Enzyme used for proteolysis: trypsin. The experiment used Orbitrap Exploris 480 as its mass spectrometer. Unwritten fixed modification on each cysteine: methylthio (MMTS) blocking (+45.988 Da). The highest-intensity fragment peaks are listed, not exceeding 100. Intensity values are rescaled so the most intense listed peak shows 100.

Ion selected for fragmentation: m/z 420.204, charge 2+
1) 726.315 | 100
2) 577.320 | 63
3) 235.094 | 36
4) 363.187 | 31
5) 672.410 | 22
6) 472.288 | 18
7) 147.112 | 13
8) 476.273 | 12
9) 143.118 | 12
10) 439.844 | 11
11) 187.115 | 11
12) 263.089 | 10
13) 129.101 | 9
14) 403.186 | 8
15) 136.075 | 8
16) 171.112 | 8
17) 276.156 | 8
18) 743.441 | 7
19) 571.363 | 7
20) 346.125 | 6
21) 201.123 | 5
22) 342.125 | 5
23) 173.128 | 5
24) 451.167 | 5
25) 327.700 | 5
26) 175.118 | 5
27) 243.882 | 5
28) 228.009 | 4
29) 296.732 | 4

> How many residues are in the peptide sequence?
Its length is 7 residues.

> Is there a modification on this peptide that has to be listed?
None to report.

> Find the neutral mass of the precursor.
838.393 Da, the result of (m/z minus 1.00728) times 2.

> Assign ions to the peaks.
ion	m/z
y1-H2O	129.10
y1	147.11
internal LS-CO	173.13
internal LS	201.12
a2	235.09
b2	263.09
y2	276.16
b3-H2O	346.13
y3	363.19
internal CTLS	451.17
y4	476.27
y5	577.32
y6	726.32

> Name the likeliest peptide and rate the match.
ICTLSEK (0.99)

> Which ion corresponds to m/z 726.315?
m/z: 726.315 | Ion: y6 | Description: the last 6 residues (CTLSEK), charge 1+

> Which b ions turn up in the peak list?
b2.

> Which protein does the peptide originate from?
Albumin (ALB, P02768), residues 537 to 543.